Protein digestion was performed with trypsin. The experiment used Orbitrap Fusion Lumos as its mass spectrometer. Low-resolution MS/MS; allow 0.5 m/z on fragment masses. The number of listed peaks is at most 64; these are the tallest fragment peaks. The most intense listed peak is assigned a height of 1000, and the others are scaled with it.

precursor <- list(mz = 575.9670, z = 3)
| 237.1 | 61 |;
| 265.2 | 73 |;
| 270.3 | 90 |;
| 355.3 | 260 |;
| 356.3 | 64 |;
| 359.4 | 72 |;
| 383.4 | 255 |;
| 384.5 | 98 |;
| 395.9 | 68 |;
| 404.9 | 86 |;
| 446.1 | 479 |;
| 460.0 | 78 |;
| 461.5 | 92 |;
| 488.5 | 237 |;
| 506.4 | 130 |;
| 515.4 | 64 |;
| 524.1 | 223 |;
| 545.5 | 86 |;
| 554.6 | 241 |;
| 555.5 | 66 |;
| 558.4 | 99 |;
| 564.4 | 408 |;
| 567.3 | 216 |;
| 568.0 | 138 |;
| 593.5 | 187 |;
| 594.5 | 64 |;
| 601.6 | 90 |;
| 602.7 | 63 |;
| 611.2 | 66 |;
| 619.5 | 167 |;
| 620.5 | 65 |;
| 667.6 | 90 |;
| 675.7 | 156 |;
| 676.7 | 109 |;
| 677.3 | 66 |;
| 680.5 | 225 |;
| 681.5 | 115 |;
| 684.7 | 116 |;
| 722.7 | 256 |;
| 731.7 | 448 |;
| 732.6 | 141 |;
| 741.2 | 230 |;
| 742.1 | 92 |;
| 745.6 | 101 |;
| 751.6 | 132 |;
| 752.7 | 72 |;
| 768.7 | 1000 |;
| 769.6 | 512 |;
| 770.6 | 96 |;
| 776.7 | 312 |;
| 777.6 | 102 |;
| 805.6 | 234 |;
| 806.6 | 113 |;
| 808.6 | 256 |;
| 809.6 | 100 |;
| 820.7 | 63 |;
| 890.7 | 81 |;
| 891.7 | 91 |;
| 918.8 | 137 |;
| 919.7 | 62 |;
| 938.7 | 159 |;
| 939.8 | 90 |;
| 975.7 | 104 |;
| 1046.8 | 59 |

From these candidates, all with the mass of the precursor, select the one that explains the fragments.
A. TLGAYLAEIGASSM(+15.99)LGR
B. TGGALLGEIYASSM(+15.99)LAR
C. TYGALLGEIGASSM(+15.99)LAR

Option C. Match counts for b and y ions: 4 for A, 7 for B and 19 for C.

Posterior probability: 99%
Annotation: b2 at 265.2; y3 at 359.4; y8-H2O^2+ at 395.9; y8^2+ at 404.9; b9^2+ at 460.0; y9^2+ at 461.5; y4 or b5 at 506.4; b11^2+ at 524.1; y11-H2O^2+ at 545.5; y11^2+ at 554.6; b12-H2O^2+ at 558.4; y5 at 593.5; y5 iso1 at 594.5; b6 at 619.5; b6 iso1 at 620.5; y13^2+ at 667.6; b14-H2O^2+ at 675.7; y6 at 680.5; y6 iso1 at 681.5; b14^2+ at 684.7; y15-H2O^2+ at 722.7; y15^2+ at 731.7; b15^2+ at 741.2; y7 at 751.6; y7 iso1 at 752.7; b16^2+ at 776.7; b8 at 805.6; b8 iso1 at 806.6; y8 at 808.6; y8 iso1 at 809.6; b9 at 918.8; b9 iso1 at 919.7; b10 at 975.7; b11 at 1046.8